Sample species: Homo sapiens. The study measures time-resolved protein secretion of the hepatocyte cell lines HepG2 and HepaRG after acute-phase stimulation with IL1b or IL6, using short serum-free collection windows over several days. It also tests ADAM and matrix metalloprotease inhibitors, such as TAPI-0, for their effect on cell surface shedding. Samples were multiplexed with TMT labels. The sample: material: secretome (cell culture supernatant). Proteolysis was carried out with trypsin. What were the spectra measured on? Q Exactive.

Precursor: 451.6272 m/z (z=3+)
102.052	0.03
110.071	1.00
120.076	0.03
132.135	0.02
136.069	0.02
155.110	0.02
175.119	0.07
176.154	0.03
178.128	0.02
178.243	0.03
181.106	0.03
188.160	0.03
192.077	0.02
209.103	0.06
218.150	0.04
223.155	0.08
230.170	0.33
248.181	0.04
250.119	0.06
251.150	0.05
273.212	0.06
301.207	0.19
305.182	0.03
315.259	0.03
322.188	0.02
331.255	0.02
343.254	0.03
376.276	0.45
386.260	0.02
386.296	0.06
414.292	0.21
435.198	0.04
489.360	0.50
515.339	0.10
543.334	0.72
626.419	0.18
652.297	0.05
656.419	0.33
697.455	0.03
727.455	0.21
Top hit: [+229.1629]-ALELAHLK[+229.1629]
How sure: 99%
Modifications: a TMT 6/10/11-plex tag on the N-terminus and a TMT 6/10/11-plex tag on K8
Chemical formula: C57[13C]8H111N13[15N]2O15
Error: +0.3 ppm
Bonds covered: 7 of 7
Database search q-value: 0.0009
Assigned peaks: 110.071 H immonium, 209.103 internal AH, 223.155 internal HL-CO, 230.170 whole tag, 251.150 internal HL, 273.212 a(1), 301.207 b(1), 322.188 internal LAH, 376.276 y(1), 386.296 a(2), 414.292 b(2), 489.360 y(2), 515.339 a(3), 543.334 b(3), 626.419 y(3), 656.419 b(4), 697.455 y(4), 727.455 b(5)